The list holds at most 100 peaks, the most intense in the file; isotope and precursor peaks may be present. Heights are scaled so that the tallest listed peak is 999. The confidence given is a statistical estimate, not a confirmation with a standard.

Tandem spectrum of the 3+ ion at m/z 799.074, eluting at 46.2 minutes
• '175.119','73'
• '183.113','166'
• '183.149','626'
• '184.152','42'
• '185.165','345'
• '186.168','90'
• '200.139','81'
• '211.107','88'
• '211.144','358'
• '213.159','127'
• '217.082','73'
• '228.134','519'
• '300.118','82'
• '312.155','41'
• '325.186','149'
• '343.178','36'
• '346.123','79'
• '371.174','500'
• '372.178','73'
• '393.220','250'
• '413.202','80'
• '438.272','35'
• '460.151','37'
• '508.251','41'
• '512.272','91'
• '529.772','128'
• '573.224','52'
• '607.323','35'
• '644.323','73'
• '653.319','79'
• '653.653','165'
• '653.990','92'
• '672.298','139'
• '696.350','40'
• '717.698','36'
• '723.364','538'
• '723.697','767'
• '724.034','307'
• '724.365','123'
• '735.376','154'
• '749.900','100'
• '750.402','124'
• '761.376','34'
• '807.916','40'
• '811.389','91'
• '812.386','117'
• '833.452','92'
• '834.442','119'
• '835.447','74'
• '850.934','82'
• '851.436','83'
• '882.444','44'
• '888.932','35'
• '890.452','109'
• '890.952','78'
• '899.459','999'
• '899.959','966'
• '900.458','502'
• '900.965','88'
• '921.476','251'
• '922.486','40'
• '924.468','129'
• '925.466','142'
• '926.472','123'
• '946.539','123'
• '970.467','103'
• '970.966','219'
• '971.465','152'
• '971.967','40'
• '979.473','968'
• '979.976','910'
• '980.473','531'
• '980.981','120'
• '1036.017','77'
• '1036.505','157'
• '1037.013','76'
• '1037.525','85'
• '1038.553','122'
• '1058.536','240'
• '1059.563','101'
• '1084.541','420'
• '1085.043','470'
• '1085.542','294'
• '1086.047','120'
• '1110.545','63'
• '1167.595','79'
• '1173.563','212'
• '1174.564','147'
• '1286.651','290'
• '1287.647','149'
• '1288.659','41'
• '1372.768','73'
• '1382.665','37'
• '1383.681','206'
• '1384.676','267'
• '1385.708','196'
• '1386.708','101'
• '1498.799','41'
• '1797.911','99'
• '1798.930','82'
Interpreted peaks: 175.119 is y1 +R, 393.220 is y3 +FA, 508.251 is y4 +D, 607.323 is y5 +V, 735.376 is y6 +Q, 834.442 is y7 +V, 921.476 is y8 +S, 1058.536 is y9 +H, 529.772 is y9^2, 1173.563 is y10 +D, 1286.651 is y11 +I, 1385.708 is y12 +V, 1498.799 is y13 +L, 749.900 is y13^2, 850.934 is y15^2 +SD, 1797.911 is y16 +P, 899.459 is y16^2, 979.473 is y17^2 +C[Carbamidomethyl], 1036.017 is y18^2 +I, 1084.541 is y19^2 +P, 723.364 is y19^3, 761.376 is y20^3 +N, 228.134 is b2 +IN, 325.186 is b3 +P, 438.272 is b4 +I, 890.452 is y16-H2O^2, 970.467 is y17-H2O^2, 970.966 is y17-NH3^2, 211.107 is b2-NH3, 200.139 is a2, 183.149 is internal-PI-CO, 185.165 is internal-LV-CO, 211.144 is internal-PI, 213.159 is internal-LV, 300.118 is internal-PSD, 371.174 is internal-PIC[Carbamidomethyl], 413.202 is internal-PSDL, 460.151 is internal-C[Carbamidomethyl]PSD, 512.272 is internal-PSDLV, 184.152 is internal-PI-CO M+1, 186.168 is internal-LV-CO M+1, 372.178 is internal-PIC[Carbamidomethyl] M+1, 723.697 is y19^3 M+1, 724.034 is y19^3 M+2, 724.365 is y19^3 M+3, 750.402 is y13^2 M+1, 835.447 is y7 M+1, 851.436 is y15^2 M+1, 890.952 is y16-H2O^2 M+1, 899.959 is y16^2 M+1, 900.458 is y16^2 M+2, 900.965 is y16^2 M+3, 922.486 is y8 M+1, 971.465 is y17-NH3^2 M+1, 971.967 is y17-NH3^2 M+2, 979.976 is y17^2 M+1, 980.473 is y17^2 M+2, 980.981 is y17^2 M+3, 1085.043 is y19^2 M+1, 1085.542 is y19^2 M+2, 1086.047 is y19^2 M+3, 1174.564 is y10 M+1, 1287.647 is y11 M+1, 1288.659 is y11 M+2, 1386.708 is y12 M+1
Peptide candidates:
* INPIC[Carbamidomethyl]PSDLVIDHSVQVDFAR: confident
Elemental formula: C105H167N29O33S
Bonds covered: 18 of 20
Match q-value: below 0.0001
Protein: Cytoplasmic aconitate hydratase (NEZAVI_LOCUS1734, A0A9P0H2T1)
Protein positions: 117-137
Organism: Nezara viridula
Precursor neutral mass: 2394.200 Da
Order not shown by the fragments: S7-D8, F19-A20

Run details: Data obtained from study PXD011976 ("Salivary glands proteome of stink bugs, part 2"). The sample was sourced from Nezara viridula. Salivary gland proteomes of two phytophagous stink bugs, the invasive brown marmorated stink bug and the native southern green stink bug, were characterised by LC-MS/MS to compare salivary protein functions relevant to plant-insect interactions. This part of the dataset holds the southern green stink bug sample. Conditions of this sample: material: salivary glands; sex and stage: mature female; extract: soluble protein extract, trypsin digest. Protein cleavage by trypsin. Measured on Q Exactive Plus.